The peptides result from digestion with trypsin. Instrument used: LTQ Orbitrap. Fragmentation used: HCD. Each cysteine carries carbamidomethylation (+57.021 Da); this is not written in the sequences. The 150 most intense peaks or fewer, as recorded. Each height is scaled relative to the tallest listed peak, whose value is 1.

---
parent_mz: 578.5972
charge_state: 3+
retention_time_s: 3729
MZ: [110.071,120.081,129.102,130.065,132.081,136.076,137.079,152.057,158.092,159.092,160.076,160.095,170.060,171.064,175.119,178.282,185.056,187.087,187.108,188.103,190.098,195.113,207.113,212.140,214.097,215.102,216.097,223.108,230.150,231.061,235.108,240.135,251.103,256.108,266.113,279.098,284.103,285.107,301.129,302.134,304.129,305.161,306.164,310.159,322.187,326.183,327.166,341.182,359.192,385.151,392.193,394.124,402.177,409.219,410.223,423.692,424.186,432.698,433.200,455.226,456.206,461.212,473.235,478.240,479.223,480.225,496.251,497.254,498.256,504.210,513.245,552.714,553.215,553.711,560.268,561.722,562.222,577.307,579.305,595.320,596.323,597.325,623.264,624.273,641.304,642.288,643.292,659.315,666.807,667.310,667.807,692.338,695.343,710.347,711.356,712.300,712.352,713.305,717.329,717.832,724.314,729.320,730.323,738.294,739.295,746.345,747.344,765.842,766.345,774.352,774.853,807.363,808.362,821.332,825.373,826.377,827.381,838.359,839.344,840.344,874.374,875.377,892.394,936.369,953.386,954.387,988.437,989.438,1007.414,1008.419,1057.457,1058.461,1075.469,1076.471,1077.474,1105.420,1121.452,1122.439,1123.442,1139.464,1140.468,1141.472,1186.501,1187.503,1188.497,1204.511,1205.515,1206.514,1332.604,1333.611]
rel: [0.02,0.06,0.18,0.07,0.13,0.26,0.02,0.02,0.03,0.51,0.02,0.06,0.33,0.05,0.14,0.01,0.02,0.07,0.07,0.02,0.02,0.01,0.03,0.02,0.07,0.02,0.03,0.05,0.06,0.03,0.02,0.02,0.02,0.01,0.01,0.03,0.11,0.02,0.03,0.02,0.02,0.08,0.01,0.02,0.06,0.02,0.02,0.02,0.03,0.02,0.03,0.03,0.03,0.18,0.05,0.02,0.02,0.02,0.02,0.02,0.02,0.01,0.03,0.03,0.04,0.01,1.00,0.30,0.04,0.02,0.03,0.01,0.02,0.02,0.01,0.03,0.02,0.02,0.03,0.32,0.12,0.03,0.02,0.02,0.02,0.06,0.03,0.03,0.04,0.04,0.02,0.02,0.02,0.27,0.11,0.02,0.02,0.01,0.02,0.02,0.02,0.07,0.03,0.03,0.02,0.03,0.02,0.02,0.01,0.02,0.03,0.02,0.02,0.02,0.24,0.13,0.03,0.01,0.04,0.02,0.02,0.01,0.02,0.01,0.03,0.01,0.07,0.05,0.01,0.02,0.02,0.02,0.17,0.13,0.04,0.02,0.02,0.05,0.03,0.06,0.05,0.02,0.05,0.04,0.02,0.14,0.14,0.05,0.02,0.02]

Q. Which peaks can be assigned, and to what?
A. 175.119 [y1] | 322.187 [y2] | 409.219 [y3] | 496.251 [y4] | 595.320 [y5] | 710.347 [y6] | 825.373 [y7] | 988.437 [y8] | 1075.469 [y9] | 1204.511 [y10] | 1332.604 [y11] | 666.807 [y11²⁺] | 717.329 [y12²⁺] | 774.352 [y13²⁺] | 301.129 [b2] | 402.177 [b3] | 659.315 [b5] | 746.345 [b6] | 1139.464 [b9] | 158.092 [y1-NH3] | 305.161 [y2-NH3] | 392.193 [y3-NH3] | 478.240 [y4-H2O] | 479.223 [y4-NH3] | 692.338 [y6-H2O] | 807.363 [y7-H2O] | 1057.457 [y9-H2O] | 1186.501 [y10-H2O] | 765.842 [y13-NH3²⁺] | 284.103 [b2-NH3] | 385.151 [b3-NH3] | 513.245 [b4-NH3] | 641.304 [b5-H2O] | 642.288 [b5-NH3] | 729.320 [b6-NH3] | 1007.414 [b8-NH3] | 504.210 [b8-NH3²⁺] | 1121.452 [b9-H2O] | 1122.439 [b9-NH3] | 561.722 [b9-NH3²⁺] | 187.108 [int. VS] | 188.103 [int. NT-CO] | 207.113 [int. SF-CO] | 212.140 [int. TK-H2O] | 215.102 [int. DV] | 216.097 [int. NT] | 223.108 [int. SY-CO] | 230.150 [int. TK] | 231.061 [int. DD] | 235.108 [int. SF] | 251.103 [int. SY] | 279.098 [int. YD] | 302.134 [int. DVS] | 341.182 [int. TKE-H2O] | 359.192 [int. TKE] | 394.124 [int. YDD] | 473.235 [int. NTKE] | 120.081 [imm F] | 136.076 [imm Y] | 159.092 [imm W] | 137.079 [imm Y iso1] | 160.095 [imm W iso1] | 285.107 [b2-NH3 iso1] | 306.164 [y2-NH3 iso1] | 410.223 [y3 iso1] | 480.225 [y4-NH3 iso1] | 497.254 [y4 iso1] | 498.256 [y4 iso2] | 562.222 [b9-NH3²⁺ iso1] | 596.323 [y5 iso1] | 597.325 [y5 iso2] | 643.292 [b5-NH3 iso1] | 667.310 [y11²⁺ iso1] | 667.807 [y11²⁺ iso2] | 711.356 [y6 iso1] | 717.832 [y12²⁺ iso1] | 730.323 [b6-NH3 iso1] | 747.344 [b6 iso1] | 766.345 [y13-NH3²⁺ iso1] | 774.853 [y13²⁺ iso1] | 808.362 [y7-H2O iso1] | 826.377 [y7 iso1] | 827.381 [y7 iso2] | 989.438 [y8 iso1] | 1008.419 [b8-NH3 iso1] | 1058.461 [y9-H2O iso1] | 1076.471 [y9 iso1] | 1077.474 [y9 iso2] | 1123.442 [b9-NH3 iso1] | 1140.468 [b9 iso1] | 1141.472 [b9 iso2] | 1187.503 [y10-H2O iso1] | 1188.497 [y10-H2O iso2] | 1205.515 [y10 iso1] | 1206.514 [y10 iso2] | 1333.611 [y11 iso1]

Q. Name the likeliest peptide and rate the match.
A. WNTKESYDDVSSFR
ID confidence: 0.99